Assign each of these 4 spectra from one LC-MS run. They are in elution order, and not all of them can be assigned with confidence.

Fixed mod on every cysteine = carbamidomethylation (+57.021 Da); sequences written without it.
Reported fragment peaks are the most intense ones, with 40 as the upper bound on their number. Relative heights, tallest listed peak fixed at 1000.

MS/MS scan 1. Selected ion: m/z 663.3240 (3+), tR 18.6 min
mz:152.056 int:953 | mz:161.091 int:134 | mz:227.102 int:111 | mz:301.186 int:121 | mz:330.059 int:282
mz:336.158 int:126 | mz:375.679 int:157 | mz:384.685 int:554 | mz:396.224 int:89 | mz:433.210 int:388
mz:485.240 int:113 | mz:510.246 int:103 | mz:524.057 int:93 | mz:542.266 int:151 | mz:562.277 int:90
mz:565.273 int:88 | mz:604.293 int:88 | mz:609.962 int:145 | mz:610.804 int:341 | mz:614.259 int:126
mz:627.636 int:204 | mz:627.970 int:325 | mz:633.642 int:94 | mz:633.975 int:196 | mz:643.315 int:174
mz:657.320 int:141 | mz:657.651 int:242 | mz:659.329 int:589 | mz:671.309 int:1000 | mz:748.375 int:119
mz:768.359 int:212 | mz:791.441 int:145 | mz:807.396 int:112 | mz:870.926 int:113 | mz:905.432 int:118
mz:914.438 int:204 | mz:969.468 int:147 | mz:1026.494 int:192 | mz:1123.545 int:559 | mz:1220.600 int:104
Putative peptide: [-17.0265]-QRSPTQSPPADTSFSSRR
Match probability: 25%
Alternative assignments: something unlisted (75%)
Marked peaks: 1026.494: y9 | 1123.545: y10 +P | 562.277: y10++ | 1220.600: y11 +P | 610.804: y11++ | 768.359: b7 | 384.685: b7++ | 433.210: b8++ +P | 375.679: b7-H2O++ | 657.320: prec-H2O+++ | 657.651: prec-NH3+++

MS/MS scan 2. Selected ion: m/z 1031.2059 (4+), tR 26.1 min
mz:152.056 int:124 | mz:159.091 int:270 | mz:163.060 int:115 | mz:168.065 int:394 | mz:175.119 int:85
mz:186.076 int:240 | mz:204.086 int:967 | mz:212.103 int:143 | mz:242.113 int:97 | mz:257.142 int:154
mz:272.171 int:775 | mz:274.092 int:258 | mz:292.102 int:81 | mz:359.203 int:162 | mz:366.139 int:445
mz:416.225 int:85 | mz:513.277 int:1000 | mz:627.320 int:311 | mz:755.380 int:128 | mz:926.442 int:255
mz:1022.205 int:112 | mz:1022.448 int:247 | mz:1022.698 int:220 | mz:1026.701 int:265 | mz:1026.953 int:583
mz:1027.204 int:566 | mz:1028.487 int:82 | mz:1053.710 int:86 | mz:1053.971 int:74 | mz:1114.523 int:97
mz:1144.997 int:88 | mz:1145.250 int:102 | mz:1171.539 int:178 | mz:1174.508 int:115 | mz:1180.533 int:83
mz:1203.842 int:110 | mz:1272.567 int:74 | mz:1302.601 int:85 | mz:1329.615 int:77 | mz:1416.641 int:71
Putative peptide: unidentified

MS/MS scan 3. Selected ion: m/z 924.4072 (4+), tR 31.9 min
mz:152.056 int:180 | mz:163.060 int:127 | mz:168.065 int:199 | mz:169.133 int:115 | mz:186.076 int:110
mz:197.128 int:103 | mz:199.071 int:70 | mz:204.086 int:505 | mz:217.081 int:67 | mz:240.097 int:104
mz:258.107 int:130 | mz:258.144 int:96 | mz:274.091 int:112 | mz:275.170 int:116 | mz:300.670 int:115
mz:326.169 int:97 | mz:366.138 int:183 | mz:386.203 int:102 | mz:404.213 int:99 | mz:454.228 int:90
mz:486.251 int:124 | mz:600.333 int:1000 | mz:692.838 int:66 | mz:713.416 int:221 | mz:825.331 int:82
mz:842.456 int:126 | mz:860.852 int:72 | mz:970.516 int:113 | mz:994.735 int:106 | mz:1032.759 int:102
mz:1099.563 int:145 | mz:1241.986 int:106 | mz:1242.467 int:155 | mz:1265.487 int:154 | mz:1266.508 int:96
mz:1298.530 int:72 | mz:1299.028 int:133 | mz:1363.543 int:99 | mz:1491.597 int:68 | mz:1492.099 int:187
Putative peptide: NGFPHPEPDCNPSEAASEESNSEIEQEIPVEQK
Match probability: 90%
PTMs: only the fixed ones
Elemental formula: C154H232N42O62S
Intensity explained: 66%
Marked peaks: 275.170: y2 +QK | 404.213: y3 +E | 600.333: y5 +PV | 300.670: y5++ | 713.416: y6 +I | 842.456: y7 +E | 970.516: y8 +Q | 1099.563: y9 +E | 1265.487: b11 | 825.331: b15++ | 860.852: b16++ +A | 1241.986: b23++ | 1298.530: b24++ +I | 1491.597: b27++ +EQE | 258.144: y2-NH3 | 386.203: y3-H2O | 486.251: y4-NH3 | 169.133: internal PV-CO | 197.128: internal PV | 199.071: internal SE-H2O | 217.081: internal SE | 240.097: internal EQ-H2O | 258.107: internal EQ | 326.169: internal PVE | 454.228: internal PVEQ | 1299.028: b24++ M+1 | 1492.099: b27++ M+1

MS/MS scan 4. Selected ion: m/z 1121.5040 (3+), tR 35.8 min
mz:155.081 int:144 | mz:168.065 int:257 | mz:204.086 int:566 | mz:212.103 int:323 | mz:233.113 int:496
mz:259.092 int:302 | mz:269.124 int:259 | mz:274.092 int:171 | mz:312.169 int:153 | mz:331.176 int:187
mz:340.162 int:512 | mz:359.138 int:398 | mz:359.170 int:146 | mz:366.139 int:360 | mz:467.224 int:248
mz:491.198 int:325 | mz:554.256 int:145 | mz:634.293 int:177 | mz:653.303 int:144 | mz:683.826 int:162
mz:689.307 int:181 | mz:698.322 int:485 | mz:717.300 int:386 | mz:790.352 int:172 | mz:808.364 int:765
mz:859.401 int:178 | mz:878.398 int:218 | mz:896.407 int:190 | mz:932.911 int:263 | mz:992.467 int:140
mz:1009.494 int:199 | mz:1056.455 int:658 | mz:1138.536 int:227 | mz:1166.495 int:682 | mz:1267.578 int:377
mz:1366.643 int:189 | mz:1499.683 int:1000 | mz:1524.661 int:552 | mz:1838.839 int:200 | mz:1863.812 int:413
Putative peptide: LYQSAGGMPGGM[+15.9949]PGGFPGGGAPPSGGASSGPTIEEVD
Match probability: 60%
Alternative assignments: something unlisted (40%)
Marked peaks: 233.113: y2 +VD | 491.198: y4 +EE | 859.401: y8 | 1499.683: y16 | 1838.839: y21 | 808.364: b8 | 1166.495: b12 | 1524.661: b16 | 1863.812: b21 | 790.352: b8-H2O | 212.103: internal PGG | 269.124: internal PGGG | 340.162: internal PGGGA | 359.138: internal PGGM[+15.9949] | 359.170: internal PGGF | 467.224: internal PPSGGA

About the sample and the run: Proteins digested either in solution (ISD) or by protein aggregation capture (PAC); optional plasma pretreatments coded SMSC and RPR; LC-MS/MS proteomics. Cleaved with trypsin. Fragmentation by HCD.